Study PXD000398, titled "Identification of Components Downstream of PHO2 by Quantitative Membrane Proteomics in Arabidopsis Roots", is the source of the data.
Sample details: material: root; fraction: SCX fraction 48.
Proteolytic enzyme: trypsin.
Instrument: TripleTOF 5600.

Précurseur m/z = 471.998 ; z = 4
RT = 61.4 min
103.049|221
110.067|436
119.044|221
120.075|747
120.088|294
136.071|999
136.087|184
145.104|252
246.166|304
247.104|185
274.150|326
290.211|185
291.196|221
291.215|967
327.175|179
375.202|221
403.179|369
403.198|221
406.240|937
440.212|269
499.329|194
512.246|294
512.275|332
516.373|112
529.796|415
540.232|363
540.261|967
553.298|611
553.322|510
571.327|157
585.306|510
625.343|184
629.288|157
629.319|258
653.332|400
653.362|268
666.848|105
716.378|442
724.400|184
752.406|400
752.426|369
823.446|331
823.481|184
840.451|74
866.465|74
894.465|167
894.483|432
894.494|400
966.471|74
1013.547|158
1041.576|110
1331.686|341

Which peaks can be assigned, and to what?
mz,ion
274.150,b1
291.215,y1
327.175,b4++
375.202,a2
403.198,b2
406.240,y2
512.275,b8-H2O++
540.261,b3
585.306,b9++
625.343,a4
653.332,b4
666.848,b10++
716.378,y4
752.406,b5
823.446,b6
894.483,b7

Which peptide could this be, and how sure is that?
- (+144.10)-EEHLVAAFQYFDK(+144.10) (near certain, 99%)

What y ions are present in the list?
y1, y2 and y4.